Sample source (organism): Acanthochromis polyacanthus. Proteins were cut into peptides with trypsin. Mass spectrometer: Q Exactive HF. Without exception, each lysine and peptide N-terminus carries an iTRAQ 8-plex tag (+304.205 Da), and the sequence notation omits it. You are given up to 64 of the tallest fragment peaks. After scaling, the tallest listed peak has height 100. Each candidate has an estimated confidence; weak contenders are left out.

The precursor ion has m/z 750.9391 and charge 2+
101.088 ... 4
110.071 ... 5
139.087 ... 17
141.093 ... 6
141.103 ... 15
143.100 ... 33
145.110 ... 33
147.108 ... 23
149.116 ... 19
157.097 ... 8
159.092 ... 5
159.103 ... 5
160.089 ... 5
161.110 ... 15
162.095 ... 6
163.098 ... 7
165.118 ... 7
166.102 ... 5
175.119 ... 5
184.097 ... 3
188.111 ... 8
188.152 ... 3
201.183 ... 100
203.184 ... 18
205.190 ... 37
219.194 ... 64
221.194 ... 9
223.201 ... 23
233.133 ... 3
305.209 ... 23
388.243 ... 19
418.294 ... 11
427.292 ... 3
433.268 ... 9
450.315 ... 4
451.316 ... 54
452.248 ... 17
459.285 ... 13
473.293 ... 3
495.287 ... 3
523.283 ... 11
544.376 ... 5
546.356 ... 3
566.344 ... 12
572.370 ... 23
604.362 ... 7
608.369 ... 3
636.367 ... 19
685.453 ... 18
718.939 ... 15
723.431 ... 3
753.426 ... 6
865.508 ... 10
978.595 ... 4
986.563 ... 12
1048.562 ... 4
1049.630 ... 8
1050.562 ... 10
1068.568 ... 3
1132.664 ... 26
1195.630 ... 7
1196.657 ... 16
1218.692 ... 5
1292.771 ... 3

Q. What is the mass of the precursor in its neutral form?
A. Neutral mass: 1499.864 Da; formula: (m/z − 1.00728) × 2.

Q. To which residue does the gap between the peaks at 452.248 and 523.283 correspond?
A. The step is 71.035; alanine (A) has residue mass 71.037 and matches it.

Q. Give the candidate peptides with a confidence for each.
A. M[Oxidation]ALIWDK, 0.99

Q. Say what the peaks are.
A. 159.092 immonium W, 451.316 y1, 452.248 b1, 459.285 b2-64, 495.287 a2, 523.283 b2, 566.344 y2, 572.370 b3-64, 608.369 a3, 636.367 b3, 685.453 b4-64, 718.939 precursor-64^2, 865.508 y4, 978.595 y5, 986.563 b6-64, 1049.630 y6, 1050.562 b6

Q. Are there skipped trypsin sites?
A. No missed cleavages.

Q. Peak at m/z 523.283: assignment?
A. The ion b2 gives the peak at m/z 523.283; it corresponds to the first 2 residues (MA), charge 1+.